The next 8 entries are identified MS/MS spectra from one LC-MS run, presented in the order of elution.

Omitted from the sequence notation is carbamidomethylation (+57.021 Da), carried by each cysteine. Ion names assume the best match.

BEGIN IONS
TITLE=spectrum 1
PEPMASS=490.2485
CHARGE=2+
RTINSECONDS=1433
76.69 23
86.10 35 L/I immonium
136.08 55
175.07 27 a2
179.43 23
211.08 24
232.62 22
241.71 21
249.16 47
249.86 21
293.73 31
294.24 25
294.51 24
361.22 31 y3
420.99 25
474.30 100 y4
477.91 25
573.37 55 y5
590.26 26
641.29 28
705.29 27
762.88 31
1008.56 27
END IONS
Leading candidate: DSGM(+15.99)VIVSR
Probability: 0.90
Matched intensity: 33%
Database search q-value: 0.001
Order not fixed by the main ion series: D1-M4, V7-R9

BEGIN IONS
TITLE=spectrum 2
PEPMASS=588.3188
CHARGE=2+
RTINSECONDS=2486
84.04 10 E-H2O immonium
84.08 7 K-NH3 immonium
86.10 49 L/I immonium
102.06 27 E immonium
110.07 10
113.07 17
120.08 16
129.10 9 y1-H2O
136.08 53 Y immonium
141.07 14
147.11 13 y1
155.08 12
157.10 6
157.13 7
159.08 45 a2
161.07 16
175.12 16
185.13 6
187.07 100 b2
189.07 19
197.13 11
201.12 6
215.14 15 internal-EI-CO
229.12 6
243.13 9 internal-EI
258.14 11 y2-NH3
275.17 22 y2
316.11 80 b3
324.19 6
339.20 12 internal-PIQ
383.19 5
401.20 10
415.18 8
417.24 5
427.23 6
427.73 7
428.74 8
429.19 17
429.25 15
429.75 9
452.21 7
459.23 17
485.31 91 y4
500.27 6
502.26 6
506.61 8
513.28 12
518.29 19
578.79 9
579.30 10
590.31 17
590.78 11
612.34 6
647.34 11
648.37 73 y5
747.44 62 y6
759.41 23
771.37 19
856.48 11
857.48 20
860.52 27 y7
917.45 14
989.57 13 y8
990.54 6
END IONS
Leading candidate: GEEIVYPIQK
Probability: 0.99
Matched intensity: 60%
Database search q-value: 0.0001
Order not fixed by the main ion series: G1-E2, P7-I8

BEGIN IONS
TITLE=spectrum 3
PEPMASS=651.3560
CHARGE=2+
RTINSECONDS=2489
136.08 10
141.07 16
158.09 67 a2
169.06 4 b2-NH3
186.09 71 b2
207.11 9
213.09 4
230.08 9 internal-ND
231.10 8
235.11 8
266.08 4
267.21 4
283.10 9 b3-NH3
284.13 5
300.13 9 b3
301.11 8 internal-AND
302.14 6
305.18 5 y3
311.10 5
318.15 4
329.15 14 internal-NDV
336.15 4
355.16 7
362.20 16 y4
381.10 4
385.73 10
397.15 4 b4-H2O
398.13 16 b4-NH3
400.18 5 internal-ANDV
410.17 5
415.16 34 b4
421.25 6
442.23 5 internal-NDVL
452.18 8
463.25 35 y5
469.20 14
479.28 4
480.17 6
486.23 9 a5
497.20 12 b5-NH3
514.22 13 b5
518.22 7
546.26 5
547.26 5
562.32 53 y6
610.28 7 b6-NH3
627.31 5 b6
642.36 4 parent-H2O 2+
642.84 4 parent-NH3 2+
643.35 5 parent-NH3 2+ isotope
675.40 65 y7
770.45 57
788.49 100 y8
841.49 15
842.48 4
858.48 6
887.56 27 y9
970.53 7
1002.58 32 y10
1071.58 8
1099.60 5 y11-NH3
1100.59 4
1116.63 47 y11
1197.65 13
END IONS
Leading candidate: NANDVLIVTGSAK
Probability: 0.99
Matched intensity: 71%
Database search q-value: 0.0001
Order not fixed by the main ion series: N1-A2, S11-K13

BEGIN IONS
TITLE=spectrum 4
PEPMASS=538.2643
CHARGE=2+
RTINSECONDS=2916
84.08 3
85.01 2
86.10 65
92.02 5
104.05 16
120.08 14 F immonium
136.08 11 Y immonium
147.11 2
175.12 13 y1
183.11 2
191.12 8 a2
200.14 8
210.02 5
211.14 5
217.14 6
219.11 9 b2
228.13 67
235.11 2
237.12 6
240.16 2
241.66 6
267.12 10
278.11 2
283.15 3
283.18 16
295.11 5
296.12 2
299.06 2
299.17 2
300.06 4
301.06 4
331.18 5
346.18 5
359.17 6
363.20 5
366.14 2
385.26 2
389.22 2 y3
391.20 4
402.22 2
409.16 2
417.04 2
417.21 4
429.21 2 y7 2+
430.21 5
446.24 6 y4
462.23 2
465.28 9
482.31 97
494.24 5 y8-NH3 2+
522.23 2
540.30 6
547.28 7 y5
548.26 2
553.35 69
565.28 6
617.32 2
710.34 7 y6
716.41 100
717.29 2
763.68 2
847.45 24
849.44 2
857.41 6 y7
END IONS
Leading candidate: AFFYTGVDR
Probability: 0.90
Matched intensity: 13%
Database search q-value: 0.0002
Order not fixed by the main ion series: A1-F2, V7-D8

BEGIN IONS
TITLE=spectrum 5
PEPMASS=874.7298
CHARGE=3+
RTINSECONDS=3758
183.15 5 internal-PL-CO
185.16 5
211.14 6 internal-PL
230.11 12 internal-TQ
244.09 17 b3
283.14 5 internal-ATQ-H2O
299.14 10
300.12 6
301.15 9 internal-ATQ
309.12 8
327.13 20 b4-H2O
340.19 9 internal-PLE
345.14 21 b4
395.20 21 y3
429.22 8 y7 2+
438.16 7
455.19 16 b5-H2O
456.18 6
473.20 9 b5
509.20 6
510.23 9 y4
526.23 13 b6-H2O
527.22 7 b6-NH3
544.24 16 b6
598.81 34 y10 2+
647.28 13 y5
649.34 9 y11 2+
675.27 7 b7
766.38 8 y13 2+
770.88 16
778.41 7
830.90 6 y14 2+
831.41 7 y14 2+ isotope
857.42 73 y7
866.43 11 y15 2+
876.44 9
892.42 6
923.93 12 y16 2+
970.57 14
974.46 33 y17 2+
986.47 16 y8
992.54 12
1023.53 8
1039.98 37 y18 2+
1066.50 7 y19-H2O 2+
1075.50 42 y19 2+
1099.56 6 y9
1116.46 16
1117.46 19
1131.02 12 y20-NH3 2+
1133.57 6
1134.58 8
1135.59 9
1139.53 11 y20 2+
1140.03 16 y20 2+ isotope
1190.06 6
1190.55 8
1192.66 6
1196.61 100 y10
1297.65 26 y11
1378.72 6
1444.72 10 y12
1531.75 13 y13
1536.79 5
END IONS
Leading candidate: GDATQAMTDAESFTPLEPIHDGYR
Probability: 0.99
Matched intensity: 77%
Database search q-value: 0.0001
Order not fixed by the main ion series: G1-A3, P18-I19, G22-R24

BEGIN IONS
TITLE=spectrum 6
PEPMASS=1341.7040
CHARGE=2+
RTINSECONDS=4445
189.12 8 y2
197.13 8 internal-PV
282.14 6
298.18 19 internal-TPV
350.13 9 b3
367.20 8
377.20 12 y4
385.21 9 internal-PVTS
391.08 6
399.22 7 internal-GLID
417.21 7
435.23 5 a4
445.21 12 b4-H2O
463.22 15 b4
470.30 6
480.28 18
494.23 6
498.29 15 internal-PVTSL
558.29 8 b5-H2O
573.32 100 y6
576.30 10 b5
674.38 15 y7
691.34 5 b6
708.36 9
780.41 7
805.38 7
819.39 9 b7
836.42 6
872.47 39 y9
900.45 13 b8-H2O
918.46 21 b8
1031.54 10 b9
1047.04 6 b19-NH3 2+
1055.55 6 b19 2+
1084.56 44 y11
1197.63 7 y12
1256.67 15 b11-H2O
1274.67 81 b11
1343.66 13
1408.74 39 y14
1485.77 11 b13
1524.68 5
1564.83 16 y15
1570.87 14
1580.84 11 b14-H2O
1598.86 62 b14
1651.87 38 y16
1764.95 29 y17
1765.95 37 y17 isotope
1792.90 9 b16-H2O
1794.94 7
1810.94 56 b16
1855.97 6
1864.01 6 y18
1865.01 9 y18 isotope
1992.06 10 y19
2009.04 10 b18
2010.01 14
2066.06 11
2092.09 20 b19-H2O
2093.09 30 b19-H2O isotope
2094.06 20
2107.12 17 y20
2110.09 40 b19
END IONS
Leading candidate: EYGLIDQVISRPNLPDPTTPVTSLG
Probability: 0.99
Matched intensity: 85%
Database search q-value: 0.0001
Order not fixed by the main ion series: E1-G3, P12-N13, P15-D16, P17-T18, P20-V21, T22-S23, L24-G25

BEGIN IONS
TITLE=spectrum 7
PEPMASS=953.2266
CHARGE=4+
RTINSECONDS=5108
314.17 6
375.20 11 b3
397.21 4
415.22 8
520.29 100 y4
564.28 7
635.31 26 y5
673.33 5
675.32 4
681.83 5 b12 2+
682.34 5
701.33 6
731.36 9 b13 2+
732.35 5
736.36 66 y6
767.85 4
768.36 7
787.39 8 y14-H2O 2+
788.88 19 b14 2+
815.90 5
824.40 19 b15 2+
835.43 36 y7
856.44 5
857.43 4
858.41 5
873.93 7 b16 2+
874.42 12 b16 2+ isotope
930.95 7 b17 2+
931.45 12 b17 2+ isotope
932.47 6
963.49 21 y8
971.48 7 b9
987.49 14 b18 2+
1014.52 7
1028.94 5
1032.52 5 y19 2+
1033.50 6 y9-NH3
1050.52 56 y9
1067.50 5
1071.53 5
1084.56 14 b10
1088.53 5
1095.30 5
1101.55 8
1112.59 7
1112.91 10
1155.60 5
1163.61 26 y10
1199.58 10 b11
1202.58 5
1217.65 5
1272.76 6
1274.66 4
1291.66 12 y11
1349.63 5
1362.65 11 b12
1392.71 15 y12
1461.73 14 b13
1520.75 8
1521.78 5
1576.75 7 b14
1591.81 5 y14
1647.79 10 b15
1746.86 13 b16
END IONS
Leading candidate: LNFMGSAHLIDYVDAVNLSSAAQTQLSQVTDPTFR
Probability: 0.99
Matched intensity: 76%
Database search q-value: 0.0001
Order not fixed by the main ion series: L1-F3, M4-L9, S19-A21, A22-Q23, P32-R35

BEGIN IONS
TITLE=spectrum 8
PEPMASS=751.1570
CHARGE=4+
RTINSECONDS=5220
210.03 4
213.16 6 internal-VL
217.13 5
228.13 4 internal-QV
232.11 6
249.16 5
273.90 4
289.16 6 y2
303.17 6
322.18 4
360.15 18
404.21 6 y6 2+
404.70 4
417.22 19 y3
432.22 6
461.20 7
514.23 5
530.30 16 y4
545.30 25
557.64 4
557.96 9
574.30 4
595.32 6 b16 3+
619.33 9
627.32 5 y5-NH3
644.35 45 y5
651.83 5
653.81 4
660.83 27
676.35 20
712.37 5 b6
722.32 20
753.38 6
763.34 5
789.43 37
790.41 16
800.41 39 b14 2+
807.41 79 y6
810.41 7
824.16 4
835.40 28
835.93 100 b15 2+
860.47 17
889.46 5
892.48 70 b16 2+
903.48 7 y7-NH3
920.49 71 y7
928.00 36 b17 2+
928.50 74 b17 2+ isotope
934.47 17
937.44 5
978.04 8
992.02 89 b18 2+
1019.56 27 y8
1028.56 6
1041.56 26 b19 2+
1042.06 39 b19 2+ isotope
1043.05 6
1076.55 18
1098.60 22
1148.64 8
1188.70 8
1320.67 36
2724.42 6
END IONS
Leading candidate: RAQEQVLSTRPFADALAQVLYNLQNR
Probability: 0.90
Matched intensity: 62%
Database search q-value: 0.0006
Order not fixed by the main ion series: R1-V6, L7-D14, N25-R26

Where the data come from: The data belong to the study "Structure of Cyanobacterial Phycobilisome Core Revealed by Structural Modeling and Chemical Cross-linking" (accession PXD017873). Material from Synechocystis sp. PCC 6803 substr. GT-S was analysed. The digesting enzyme was trypsin. The instrument in this experiment was Q Exactive HF.